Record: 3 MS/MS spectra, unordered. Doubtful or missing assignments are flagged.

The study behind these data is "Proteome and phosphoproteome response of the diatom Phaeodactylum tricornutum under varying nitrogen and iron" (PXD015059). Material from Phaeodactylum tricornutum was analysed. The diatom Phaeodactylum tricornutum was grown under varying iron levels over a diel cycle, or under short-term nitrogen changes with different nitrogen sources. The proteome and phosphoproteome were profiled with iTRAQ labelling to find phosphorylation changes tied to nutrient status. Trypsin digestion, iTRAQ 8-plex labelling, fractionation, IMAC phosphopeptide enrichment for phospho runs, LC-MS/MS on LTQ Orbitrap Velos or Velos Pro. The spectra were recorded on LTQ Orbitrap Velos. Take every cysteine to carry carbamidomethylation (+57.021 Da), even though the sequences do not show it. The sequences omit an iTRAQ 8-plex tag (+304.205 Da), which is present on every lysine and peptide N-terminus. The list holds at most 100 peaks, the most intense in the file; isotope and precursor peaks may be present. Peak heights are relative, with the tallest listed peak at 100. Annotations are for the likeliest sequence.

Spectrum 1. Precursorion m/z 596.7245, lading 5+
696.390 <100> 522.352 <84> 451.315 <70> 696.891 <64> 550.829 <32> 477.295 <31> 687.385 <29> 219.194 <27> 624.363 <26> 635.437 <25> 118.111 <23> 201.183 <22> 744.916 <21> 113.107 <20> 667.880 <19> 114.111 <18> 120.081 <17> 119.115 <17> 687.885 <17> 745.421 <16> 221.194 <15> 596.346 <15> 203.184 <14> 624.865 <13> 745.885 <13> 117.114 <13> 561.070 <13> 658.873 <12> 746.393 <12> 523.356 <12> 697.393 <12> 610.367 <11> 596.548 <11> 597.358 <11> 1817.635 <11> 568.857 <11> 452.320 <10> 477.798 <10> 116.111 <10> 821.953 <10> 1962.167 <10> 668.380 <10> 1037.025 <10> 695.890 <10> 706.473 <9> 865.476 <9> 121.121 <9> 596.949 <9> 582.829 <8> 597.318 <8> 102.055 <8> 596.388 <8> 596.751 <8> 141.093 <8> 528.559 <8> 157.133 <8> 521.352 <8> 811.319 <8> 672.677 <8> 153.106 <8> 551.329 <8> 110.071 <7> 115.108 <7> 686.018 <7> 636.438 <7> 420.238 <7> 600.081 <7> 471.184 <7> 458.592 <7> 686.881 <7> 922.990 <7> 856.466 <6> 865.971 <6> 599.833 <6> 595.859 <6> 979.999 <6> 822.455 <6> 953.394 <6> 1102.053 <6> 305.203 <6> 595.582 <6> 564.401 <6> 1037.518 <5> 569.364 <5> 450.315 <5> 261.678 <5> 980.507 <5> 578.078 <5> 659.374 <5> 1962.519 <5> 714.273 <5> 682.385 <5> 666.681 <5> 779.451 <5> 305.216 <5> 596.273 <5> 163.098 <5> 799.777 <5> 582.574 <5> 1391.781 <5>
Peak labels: 451.315 [y1], 522.352 [y2], 261.678 [y2^2], 635.437 [y3], 706.473 [y4], 745.885 [y13^2], 477.295 [b3^2], 550.829 [b4^2], 624.363 [b5^2], 667.880 [b6^2], 1391.781 [b7], 696.390 [b7^2], 744.916 [b8^2], 821.953 [b10^2], 865.476 [b11^2], 979.999 [b13^2], 1037.025 [b15^2], 658.873 [b6-H2O^2], 687.385 [b7-H2O^2], 856.466 [b11-H2O^2], 471.184 [int. PGSND], 102.055 [imm. E], 305.216 [cleaved tag], 113.107 [reporter ion], 114.111 [reporter ion], 115.108 [reporter ion], 116.111 [reporter ion], 117.114 [reporter ion], 118.111 [reporter ion], 119.115 [reporter ion], 121.121 [reporter ion], 452.320 [y1 M+1], 477.798 [b3^2 M+1], 523.356 [y2 M+1], 551.329 [b4^2 M+1], 624.865 [b5^2 M+1], 636.438 [y3 M+1], 659.374 [b6-H2O^2 M+1], 668.380 [b6^2 M+1], 687.885 [b7-H2O^2 M+1], 696.891 [b7^2 M+1], 697.393 [b7^2 M+2], 745.421 [b8^2 M+1], 746.393 [y13^2 M+1], 822.455 [b10^2 M+1], 865.971 [b11^2 M+1], 980.507 [b13^2 M+1], 1037.518 [b15^2 M+1]
Sequences that fit: {"KTDFFSGPPGSNDGGEAAIAK picked at isotope +1": "confident, 99%"}
Molecular formula: C111[13C]21H208N33[15N]3O41 | Calculated mass: 2977.5913 Da

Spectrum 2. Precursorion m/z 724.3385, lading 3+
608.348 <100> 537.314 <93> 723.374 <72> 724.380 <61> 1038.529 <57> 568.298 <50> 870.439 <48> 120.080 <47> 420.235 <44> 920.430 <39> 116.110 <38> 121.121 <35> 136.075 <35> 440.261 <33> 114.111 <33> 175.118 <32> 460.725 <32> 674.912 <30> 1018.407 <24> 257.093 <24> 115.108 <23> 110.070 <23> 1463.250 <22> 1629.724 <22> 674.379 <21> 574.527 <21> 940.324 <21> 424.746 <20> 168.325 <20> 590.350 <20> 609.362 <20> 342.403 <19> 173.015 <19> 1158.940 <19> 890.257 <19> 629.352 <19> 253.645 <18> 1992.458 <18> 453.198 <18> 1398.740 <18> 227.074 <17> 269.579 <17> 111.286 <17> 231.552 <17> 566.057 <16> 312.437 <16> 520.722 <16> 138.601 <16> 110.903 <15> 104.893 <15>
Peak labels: none made
Sequences that fit: no confident match

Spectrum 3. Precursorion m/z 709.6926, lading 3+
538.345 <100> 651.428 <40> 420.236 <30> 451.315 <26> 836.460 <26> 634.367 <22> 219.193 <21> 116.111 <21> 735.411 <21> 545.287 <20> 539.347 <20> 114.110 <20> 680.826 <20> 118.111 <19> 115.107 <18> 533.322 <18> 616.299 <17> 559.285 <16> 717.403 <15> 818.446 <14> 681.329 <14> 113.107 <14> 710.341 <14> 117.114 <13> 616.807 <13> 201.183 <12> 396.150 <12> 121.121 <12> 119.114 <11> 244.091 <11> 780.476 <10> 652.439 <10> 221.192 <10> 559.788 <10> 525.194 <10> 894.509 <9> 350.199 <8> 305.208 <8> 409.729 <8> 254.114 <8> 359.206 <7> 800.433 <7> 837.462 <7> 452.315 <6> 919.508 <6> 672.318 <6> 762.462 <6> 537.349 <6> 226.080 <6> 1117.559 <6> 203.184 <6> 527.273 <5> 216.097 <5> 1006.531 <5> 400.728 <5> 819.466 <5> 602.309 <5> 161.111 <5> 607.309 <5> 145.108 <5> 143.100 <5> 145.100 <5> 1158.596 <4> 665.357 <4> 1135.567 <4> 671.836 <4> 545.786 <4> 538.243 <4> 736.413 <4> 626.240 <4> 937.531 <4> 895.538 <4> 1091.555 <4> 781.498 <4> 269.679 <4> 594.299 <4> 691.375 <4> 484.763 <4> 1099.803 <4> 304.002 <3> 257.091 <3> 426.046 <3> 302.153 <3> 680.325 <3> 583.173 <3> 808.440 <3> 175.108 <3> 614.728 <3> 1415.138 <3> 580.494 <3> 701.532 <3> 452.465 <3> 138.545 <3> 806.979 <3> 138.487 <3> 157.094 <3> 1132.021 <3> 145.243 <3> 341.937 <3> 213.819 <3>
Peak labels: 451.315 [y1], 538.345 [y2], 269.679 [y2^2], 651.428 [y3], 780.476 [y4], 894.509 [y5], 420.236 [b1], 533.322 [b2], 634.367 [b3], 735.411 [b4], 836.460 [b5], 762.462 [y4-H2O], 717.403 [b4-H2O], 818.446 [b5-H2O], 919.508 [b6-H2O], 1006.531 [b7-H3PO4], 1135.567 [b8-H3PO4], 216.097 [int. EN-CO], 226.080 [int. EN-H2O], 244.091 [int. EN], 305.208 [cleaved tag], 113.107 [reporter ion], 114.110 [reporter ion], 115.107 [reporter ion], 116.111 [reporter ion], 117.114 [reporter ion], 118.111 [reporter ion], 119.114 [reporter ion], 121.121 [reporter ion], 452.315 [y1 M+1], 539.347 [y2 M+1], 652.439 [y3 M+1], 736.413 [b4 M+1], 837.462 [b5 M+1]
Sequences that fit: {"DLTTTTS(+79.97)ENELSK": "likely, 75%", "DLTTTT(+79.97)SENELSK": "unlikely, 15%", "DLTTT(+79.97)TSENELSK": "unlikely, 5%"}